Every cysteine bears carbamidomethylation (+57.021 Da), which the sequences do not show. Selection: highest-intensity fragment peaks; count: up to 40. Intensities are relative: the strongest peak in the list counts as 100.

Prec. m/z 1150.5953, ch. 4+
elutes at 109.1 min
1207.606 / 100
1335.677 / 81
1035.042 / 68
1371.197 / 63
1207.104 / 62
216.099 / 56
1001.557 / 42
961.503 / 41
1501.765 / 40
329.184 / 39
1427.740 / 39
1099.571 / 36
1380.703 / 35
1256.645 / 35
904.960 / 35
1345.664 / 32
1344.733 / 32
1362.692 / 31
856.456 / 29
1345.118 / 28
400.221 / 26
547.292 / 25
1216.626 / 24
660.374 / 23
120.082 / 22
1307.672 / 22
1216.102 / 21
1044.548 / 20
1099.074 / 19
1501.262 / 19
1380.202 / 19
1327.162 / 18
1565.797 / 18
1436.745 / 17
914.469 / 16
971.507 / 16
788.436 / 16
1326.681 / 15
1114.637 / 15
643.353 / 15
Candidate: unidentified
Precursor neutral mass: 4598.352 Da

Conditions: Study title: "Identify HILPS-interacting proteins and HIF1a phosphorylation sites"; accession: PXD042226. Sample origin: Homo sapiens. Sample details: material: RNA pull-down eluate; treatment: bait: biotinylated antisense HILPS RNA (control). The protein sample was treated with trypsin for digestion. MS instrument: Q Exactive | fragmentation: HCD.